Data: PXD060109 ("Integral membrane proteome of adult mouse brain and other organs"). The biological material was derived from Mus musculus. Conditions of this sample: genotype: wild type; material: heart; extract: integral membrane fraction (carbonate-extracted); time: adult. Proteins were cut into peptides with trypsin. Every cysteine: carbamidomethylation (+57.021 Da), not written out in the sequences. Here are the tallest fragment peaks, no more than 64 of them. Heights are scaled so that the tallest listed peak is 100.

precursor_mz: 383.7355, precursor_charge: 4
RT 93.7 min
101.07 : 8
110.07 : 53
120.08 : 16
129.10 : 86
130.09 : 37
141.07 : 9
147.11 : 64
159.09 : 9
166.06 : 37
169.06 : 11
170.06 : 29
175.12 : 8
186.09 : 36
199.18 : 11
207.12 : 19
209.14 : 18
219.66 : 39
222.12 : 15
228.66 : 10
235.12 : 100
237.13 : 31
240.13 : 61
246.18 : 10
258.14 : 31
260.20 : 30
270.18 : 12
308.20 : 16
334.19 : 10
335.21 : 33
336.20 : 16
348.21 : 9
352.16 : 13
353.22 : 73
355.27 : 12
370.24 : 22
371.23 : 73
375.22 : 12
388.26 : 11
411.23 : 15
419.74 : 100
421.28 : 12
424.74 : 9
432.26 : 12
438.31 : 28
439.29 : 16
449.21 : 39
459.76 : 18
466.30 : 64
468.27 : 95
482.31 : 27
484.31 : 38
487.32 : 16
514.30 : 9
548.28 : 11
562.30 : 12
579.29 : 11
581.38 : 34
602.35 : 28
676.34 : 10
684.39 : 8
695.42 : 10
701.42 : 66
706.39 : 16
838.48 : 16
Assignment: EKLILPHVDVQLK
Confidence: very strong, 99%
Runners-up: none
Error: -0.3 ppm; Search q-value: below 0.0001; Protein match: Isocitrate dehydrogenase [NADP], mitochondrial (Idh2, P54071); Neutral mass: 1530.913 Da; Order taken from the database: E1-K2
Peaks accounted for: imm(Q) (101.07); imm(H) (110.07); y1-H2O (129.10); y1-NH3 (130.09); y1 (147.11); int. PH-CO (207.12); int. HV-CO (209.14); int. PH (235.12); int. HV (237.13); b2-H2O (240.13); b2 (258.14); y2 (260.20); int. PHV (334.19); int. HVD (352.16); b3-H2O (353.22); int. KLI (355.27); y3-H2O (370.24); b3 (371.23); y3 (388.26); y7-NH3²⁺ (411.23); y7²⁺ (419.74); int. PHVD (449.21); y8-NH3²⁺ (459.76); b4-H2O (466.30); y8²⁺ (468.27); b4 (484.31); y4 (487.32); b9-H2O²⁺ (514.30); int. PHVDV (548.28); y5 (602.35); int. PHVDVQ (676.34); y6-NH3 (684.39); y6 (701.42); y7 (838.48)